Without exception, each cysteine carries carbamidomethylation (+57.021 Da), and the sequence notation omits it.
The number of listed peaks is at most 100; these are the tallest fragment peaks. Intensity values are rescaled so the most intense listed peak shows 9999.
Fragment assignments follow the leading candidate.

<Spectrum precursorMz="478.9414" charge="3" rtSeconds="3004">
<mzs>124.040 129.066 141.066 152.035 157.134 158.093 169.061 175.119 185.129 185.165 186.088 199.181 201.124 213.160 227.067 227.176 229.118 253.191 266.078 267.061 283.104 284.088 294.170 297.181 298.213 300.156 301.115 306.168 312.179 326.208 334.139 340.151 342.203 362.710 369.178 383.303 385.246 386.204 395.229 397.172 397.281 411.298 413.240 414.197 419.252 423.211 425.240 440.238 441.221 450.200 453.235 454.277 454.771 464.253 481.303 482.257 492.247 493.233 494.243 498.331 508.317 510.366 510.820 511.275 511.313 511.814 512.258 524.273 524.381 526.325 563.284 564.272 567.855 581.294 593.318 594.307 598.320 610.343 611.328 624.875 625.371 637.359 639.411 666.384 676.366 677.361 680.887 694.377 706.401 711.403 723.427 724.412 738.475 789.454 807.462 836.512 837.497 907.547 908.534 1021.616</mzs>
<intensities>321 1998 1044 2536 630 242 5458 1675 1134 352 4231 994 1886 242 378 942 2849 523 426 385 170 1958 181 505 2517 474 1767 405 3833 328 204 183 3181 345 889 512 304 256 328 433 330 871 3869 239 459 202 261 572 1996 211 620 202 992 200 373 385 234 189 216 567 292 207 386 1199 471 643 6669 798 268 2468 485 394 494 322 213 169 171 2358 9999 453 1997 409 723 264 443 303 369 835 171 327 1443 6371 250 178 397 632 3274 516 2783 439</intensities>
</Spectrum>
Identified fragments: 175.119 y1, 312.179 y2, 441.221 y3, 512.258 y4, 611.328 y5, 306.168 y5^2+, 724.412 y6, 362.710 y6^2+, 837.497 y7, 419.252 y7^2+, 908.534 y8, 454.771 y8^2+, 1021.616 y9, 511.313 y9^2+, 567.855 y10^2+, 625.371 y11^2+, 186.088 b2, 301.115 b3, 414.197 b4, 598.320 b6, 711.403 b7, 294.170 y2-H2O, 423.211 y3-H2O, 594.307 y5-NH3, 680.887 y12-NH3^2+, 169.061 b2-NH3, 283.104 b3-H2O, 284.088 b3-NH3, 397.172 b4-NH3, 581.294 b6-NH3, 694.377 b7-NH3, 807.462 b8-NH3, 158.093 a2, 386.204 a4, 157.134 LA-CO internal, 185.129 LA internal, 185.165 IV-CO internal, 199.181 LL-CO internal, 201.124 DL-CO internal, 213.160 IV internal, 227.176 LL internal, 229.118 DL internal, 298.213 LLA internal, 300.156 VAQ[+0.9840] internal, 342.203 DLL internal, 397.281 ALIV internal, 411.298 LLAL internal, 413.240 DLLA internal
Peptide call: GQDLLALIVAQ[+0.9840]HR, firm, 99%
Molecular formula: C63H107N19O19; Matched intensity: 73%; Bonds covered: 11 of 12; Protein: Chromodomain-helicase-DNA-binding protein 1-like (CHD1L, Q86WJ1); Location: 794-806; Precursor neutral mass: 1433.802 Da; Stretches of unproven order: G1-Q2

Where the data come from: Taxon: Homo sapiens. Digested with trypsin. These are HCD spectra.